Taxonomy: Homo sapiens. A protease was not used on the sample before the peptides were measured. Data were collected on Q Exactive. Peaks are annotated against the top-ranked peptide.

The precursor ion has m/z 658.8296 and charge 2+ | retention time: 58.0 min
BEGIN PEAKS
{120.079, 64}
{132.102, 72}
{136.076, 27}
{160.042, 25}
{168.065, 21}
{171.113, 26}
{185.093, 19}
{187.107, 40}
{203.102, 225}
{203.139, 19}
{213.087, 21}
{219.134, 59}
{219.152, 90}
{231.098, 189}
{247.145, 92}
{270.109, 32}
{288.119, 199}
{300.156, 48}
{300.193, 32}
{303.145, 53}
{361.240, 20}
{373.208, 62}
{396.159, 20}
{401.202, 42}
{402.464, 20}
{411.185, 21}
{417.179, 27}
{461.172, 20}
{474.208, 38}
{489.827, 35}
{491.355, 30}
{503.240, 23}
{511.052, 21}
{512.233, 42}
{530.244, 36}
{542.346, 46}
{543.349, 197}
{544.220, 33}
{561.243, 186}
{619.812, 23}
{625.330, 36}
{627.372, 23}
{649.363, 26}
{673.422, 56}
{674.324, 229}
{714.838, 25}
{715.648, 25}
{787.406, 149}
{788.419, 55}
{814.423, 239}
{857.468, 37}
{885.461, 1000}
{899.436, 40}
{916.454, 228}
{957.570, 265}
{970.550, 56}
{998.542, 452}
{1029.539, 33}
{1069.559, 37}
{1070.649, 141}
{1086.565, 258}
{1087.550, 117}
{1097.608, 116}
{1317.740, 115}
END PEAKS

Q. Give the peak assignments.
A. 303.145 (y2 +HF); 474.208 (y4 +GN); 561.243 (y5 +S); 674.324 (y6 +L); 787.406 (y7 +I); 916.454 (y8 +E); 1029.539 (y9 +L); 1086.565 (y10 +G); 231.098 (b2 +TE); 288.119 (b3 +G); 401.202 (b4 +L); 530.244 (b5 +E); 544.220 (y5-NH3); 899.436 (y8-NH3); 213.087 (b2-H2O); 270.109 (b3-H2O); 512.233 (b5-H2O); 203.102 (a2); 373.208 (a4); 300.156 (int EGL); 396.159 (int SGNH); 120.079 (immonium F)

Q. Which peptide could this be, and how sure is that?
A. TEGLEILSGNHF 99%

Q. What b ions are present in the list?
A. b2, b3, b4 and b5.

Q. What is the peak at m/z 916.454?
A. At m/z 916.454: y8, corresponding to the last 8 residues (EILSGNHF), charge 1+.